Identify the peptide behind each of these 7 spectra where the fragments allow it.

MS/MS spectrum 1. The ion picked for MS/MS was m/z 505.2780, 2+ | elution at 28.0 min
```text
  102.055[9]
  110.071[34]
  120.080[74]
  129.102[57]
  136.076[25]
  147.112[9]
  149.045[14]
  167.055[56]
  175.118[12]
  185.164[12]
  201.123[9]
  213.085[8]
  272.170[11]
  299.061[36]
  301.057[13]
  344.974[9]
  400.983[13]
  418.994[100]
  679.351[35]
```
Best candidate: no confident match

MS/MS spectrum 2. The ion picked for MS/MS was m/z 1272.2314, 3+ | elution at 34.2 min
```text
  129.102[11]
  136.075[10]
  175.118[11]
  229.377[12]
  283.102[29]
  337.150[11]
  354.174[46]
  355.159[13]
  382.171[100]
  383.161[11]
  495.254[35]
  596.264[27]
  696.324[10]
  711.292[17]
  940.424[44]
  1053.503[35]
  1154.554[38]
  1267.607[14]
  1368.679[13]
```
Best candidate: none found

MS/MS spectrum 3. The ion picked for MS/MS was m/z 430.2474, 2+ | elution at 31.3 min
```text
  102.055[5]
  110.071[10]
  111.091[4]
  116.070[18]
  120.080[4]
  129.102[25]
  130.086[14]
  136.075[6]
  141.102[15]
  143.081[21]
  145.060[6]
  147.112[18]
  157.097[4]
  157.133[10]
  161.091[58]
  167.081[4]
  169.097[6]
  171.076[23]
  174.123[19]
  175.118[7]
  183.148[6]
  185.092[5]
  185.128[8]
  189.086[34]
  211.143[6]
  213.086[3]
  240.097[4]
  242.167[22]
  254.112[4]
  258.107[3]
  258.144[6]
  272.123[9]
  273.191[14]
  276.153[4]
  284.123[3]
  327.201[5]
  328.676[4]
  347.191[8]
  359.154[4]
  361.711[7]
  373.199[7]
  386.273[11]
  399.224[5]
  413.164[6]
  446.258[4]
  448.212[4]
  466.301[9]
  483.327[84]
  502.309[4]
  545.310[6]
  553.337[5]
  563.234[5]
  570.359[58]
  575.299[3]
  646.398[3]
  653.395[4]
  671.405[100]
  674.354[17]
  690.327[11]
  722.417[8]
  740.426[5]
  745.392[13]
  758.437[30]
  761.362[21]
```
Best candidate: TAAIENIK
Chance of being right: 25%
Identified fragments:
- 102.06: imm. E
- 129.10: y1-H2O
- 130.09: y1-NH3
- 147.11: y1
- 740.43: y7-H2O
- 758.44: y7

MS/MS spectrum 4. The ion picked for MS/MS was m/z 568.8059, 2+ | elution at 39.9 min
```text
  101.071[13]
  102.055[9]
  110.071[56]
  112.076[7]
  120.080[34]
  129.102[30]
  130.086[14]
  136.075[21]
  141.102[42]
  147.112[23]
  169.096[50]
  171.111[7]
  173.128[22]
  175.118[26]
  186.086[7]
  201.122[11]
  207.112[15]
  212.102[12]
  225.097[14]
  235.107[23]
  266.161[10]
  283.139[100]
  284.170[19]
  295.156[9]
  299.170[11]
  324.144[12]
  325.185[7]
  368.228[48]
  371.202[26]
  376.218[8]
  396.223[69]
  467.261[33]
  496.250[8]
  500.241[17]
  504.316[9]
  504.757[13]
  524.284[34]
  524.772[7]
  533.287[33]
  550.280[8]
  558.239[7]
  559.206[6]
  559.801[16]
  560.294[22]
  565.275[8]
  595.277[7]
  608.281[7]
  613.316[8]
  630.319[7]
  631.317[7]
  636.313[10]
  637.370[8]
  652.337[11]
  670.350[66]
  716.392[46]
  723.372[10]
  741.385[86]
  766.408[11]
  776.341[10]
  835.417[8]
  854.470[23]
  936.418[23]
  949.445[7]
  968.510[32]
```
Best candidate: none found

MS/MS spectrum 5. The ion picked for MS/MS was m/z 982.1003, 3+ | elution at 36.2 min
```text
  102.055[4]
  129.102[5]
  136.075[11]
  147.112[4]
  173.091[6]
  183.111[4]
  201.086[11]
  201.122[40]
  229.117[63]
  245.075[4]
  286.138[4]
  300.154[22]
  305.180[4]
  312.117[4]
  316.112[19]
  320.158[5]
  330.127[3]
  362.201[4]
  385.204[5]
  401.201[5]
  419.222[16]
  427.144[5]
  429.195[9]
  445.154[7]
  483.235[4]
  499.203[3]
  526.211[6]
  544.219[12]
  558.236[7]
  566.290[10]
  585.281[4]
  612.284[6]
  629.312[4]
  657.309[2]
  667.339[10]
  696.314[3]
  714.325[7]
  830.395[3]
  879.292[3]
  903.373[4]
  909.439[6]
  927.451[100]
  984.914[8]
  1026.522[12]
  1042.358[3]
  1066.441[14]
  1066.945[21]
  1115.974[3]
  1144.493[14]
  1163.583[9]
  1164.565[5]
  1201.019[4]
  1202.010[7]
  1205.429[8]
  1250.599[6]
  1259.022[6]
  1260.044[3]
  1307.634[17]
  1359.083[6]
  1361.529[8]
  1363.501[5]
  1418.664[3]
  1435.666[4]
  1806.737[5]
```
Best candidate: unidentified

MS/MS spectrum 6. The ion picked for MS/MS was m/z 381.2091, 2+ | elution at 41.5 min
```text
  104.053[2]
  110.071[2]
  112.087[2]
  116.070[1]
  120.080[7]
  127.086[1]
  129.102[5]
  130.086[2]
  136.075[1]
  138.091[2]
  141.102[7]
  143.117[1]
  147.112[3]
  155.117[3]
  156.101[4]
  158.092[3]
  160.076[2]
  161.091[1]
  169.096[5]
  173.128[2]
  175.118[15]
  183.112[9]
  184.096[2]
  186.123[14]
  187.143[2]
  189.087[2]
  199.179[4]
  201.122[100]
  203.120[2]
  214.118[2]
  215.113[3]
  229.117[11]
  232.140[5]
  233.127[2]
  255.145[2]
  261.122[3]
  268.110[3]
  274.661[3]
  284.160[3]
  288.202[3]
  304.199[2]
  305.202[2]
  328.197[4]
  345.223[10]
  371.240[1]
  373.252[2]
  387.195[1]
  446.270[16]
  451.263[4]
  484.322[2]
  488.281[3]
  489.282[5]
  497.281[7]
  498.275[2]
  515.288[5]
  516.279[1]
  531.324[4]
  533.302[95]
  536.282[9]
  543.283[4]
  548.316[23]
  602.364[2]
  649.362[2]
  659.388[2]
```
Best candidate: DLSTLGR
Chance of being right: 90%
Backbone bonds with an ion: 5 of 6
Protein's organism: Vibrio cholerae
Identified fragments:
- 112.09: imm. R-NH3
- 158.09: y1-NH3
- 161.09: internal ST-CO
- 175.12: y1
- 189.09: internal ST
- 201.12: a2
- 215.11: y2-NH3
- 229.12: b2
- 232.14: y2
- 328.20: y3-NH3
- 345.22: y3
- 446.27: y4
- 515.29: y5-H2O
- 516.28: y5-NH3
- 533.30: y5

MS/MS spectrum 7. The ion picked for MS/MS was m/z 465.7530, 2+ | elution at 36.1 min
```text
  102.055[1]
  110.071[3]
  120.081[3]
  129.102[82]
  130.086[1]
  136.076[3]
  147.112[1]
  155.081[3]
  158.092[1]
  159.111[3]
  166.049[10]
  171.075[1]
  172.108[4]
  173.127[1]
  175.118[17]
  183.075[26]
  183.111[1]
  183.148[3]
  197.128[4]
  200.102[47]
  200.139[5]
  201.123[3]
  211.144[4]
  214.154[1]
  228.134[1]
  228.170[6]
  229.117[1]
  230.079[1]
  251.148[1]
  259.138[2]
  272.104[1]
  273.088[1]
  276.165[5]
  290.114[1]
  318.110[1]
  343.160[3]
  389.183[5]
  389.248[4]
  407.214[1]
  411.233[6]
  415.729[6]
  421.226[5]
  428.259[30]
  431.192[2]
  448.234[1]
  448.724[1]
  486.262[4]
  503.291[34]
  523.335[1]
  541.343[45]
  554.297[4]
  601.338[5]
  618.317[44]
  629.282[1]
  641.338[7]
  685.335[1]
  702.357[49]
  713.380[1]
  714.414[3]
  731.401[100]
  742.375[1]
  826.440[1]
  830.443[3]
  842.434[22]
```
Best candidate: QALDQDLK
Chance of being right: 15%
Next best: AQLDQDLK - 10%
Two adjacent residues could be the other way round.
Identified fragments (first sequence):
- 130.09: y1-NH3
- 147.11: y1
- 172.11: a2
- 183.08: b2-NH3
- 200.10: b2
- 486.26: y4-NH3
- 503.29: y4
- 618.32: y5
- 713.38: y6-H2O
- 731.40: y6

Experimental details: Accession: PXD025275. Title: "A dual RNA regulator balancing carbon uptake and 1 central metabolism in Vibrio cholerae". The sample comes from Vibrio cholerae O1 biovar El Tor str. N16961. Co-immunoprecipitation proteomics to identify proteins binding the small protein VcdP in Vibrio cholerae. Wild-type cells carrying an empty vector control or a SPA-tagged VcdP over-expression plasmid were pulled down with anti-FLAG antibody, in three replicates each. Experimental condition: material: cell lysate immunoprecipitate; genotype: wild type with SPA-tagged vcdP over-expression plasmid; treatment: anti-FLAG pull-down; medium: LB; time: mid-log phase. Enzyme used for proteolysis: trypsin. Instrument: Q Exactive Plus, HCD.